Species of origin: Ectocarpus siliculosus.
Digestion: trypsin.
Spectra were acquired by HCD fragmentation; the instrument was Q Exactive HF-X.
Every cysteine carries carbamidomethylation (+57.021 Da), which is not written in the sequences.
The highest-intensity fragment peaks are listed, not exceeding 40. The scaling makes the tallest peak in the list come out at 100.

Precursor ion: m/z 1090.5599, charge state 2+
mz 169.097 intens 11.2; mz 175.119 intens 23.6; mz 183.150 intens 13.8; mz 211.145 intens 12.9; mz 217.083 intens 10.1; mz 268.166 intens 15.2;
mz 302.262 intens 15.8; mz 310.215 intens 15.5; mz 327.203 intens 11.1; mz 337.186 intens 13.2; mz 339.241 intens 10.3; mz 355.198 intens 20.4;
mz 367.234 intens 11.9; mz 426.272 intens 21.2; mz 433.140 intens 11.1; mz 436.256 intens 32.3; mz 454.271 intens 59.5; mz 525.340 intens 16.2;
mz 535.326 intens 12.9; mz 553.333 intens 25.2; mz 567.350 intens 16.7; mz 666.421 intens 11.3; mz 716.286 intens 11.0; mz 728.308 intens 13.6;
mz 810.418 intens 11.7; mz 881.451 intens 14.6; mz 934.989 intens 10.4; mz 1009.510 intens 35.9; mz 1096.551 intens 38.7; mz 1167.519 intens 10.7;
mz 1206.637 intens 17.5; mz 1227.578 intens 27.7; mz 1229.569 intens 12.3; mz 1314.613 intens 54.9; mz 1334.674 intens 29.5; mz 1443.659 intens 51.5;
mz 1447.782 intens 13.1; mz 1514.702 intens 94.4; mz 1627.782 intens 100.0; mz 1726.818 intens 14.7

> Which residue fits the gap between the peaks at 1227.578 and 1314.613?
A gap of 87.035 fits serine (S), residue mass 87.032.

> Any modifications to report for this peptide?
No modification to report.

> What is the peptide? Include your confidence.
VSGPLVIAESMSGAAMYELVR, probability 99%

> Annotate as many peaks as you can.
- 1627.782: y15
- 1514.702: y14
- 454.271: b5
- 1314.613: y12
- 1443.659: y13
- 1096.551: y10
- 1009.510: y9
- 436.256: b5-H2O
- 1227.578: y11
- 553.333: b6
- 175.119: y1
- 426.272: a5
- 355.198: int. SGPL
- 525.340: a6
- 310.215: int. PLV
- 268.166: int. GPL
- 1726.818: y16
- 881.451: y7
- 183.150: int. PL-CO
- 211.145: int. PL
- 535.326: b6-H2O
- 367.234: int. GPLV
- 810.418: y6
- 666.421: b7
- 169.097: b2-H2O
- 217.083: int. ES

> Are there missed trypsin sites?
None were missed.

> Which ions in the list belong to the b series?
b5, b6 and b7.

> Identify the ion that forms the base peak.
m/z: 1627.782 | Ion: y15 | Description: the last 15 residues (IAESMSGAAMYELVR), charge 1+